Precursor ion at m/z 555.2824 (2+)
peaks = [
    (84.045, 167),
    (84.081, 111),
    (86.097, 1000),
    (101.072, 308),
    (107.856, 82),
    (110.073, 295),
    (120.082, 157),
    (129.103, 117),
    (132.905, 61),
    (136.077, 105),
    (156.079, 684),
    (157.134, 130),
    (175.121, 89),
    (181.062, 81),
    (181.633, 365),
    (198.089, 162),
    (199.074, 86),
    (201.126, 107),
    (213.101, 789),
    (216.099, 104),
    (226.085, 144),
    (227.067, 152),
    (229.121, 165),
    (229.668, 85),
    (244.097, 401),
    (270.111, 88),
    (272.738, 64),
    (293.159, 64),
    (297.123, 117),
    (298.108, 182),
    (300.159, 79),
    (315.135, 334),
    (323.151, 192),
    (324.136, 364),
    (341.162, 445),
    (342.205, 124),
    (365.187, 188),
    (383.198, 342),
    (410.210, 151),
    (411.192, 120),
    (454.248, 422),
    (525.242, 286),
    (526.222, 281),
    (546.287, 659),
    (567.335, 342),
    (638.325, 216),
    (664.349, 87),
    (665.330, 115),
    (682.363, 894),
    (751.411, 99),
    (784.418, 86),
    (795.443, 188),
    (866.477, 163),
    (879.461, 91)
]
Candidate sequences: {"QDAIDLLQGH": "near certain"}
Modifications: none; Mass error: -0.9 ppm; Explained intensity: 79%; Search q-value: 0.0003; Neutral mass: 1108.550 Da; Cleavage: one end was not made by the enzyme; Residues whose order the peaks leave open: Q1-D2
Peak annotations:
y1 156.079
y2 213.101
y3 341.162
y4 454.248
y5 567.335
y6 682.363
y7 795.443
b2 244.097
b3 315.135
y3-H2O 323.151
y3-NH3 324.136
y6-H2O 664.349
y6-NH3 665.330
b2-H2O 226.085
b2-NH3 227.067
b3-H2O 297.123
b3-NH3 298.108
b4-H2O 410.210
b4-NH3 411.192
b5-H2O 525.242
b5-NH3 526.222
b6-H2O 638.325
b7-H2O 751.411
a1 101.072
a2 216.099
precursor-H2O 2+ 546.287
internal ID-CO 201.126
internal ID 229.121
internal DAI 300.159
internal IDL 342.205
immonium Q-NH3 84.045
immonium L/I 86.097
immonium H 110.073

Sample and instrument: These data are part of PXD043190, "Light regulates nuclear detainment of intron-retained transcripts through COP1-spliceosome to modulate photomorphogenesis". Sample: Arabidopsis thaliana. Sample details: genotype: DCS2 overexpression (YFP tag); treatment: immunoprecipitation bait DCS2 (YFP tag). Proteins were subjected to digestion with trypsin. Recorded with HCD fragmentation (instrument: Orbitrap Fusion).